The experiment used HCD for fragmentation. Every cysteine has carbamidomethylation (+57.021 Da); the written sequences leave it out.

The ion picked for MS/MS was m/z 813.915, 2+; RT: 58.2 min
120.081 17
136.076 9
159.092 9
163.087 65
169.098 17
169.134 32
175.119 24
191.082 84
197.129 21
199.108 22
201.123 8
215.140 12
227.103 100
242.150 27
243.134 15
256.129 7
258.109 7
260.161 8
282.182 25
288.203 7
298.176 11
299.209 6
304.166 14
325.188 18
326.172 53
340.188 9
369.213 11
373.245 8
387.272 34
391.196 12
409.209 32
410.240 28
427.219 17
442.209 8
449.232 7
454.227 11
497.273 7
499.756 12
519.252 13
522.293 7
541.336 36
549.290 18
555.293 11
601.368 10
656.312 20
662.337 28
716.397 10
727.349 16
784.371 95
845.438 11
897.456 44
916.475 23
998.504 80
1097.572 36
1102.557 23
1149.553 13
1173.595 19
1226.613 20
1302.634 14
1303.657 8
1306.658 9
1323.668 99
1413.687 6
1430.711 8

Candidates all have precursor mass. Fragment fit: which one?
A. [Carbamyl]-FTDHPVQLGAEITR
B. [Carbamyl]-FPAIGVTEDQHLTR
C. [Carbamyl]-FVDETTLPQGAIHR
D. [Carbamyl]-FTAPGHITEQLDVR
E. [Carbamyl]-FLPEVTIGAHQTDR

Candidate E, [Carbamyl]-FLPEVTIGAHQTDR. b and y ions matched to peaks: 2 for A, 2 for B, 2 for C, 2 for D and 17 for E.

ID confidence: secure, 99%
Peaks accounted for:
immonium F: 120.081
a1+: 163.087
y1+: 175.119
b1+: 191.082
int TI-H2O: 197.129
int PE-CO: 199.108
int VT: 201.123
int TI: 215.140
int PE: 227.103
int IGA: 242.150
b2+: 304.166
int PEV: 326.172
int LPE: 340.188
y3+: 391.196
int PEVT: 427.219
y8++: 449.232
y9++: 499.756
y4+: 519.252
y10++: 549.290
y5+: 656.312
y12++: 662.337
y6+: 727.349
y7+: 784.371
y8+: 897.456
y9+: 998.504
y10+: 1097.572
y11+: 1226.613
y12+: 1323.668